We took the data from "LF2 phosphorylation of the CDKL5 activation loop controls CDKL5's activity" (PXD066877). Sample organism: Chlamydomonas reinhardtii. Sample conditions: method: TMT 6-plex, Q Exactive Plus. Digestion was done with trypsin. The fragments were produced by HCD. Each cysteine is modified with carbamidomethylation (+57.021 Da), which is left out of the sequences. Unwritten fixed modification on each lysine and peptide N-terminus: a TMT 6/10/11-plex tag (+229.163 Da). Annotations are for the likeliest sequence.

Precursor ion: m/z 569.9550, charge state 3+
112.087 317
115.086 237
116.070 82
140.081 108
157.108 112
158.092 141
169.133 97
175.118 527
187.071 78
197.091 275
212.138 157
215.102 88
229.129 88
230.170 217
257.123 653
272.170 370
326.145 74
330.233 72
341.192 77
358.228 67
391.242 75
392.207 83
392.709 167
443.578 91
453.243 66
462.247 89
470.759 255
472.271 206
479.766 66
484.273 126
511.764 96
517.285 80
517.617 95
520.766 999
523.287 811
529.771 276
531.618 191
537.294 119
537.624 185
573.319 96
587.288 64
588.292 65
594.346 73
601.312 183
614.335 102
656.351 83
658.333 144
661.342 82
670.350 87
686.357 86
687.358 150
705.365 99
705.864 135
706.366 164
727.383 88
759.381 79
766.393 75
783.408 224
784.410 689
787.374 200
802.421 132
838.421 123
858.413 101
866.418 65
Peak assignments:
175.118: y1 +R
272.170: y2 +P
358.228: b2 +GA
472.271: b4 +GG
601.312: b5 +E
658.333: b6 +G
787.374: b7 +E
858.413: b8 +A
157.108: y1-H2O
158.092: y1-NH3
341.192: y3-H3PO4
330.233: a2
573.319: a5
759.381: a7
537.294: precursor-H3PO4 3+
112.087: imm. R-NH3
230.170: intact tag
537.624: precursor-H3PO4 3+ isotope
Peptide matches:
1) GAGGEGEAVRRS(ph)PR, confident, 99%
Theoretical neutral mass: 1706.8416 Da
Intensity explained: 28%
Backbone bonds with an ion: 8 of 13
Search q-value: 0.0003
Protein: Uncharacterized protein (CHLRE_16g656200v5, A0A2K3CT72)
Protein positions: 250-263
Neutral mass: 1706.843 Da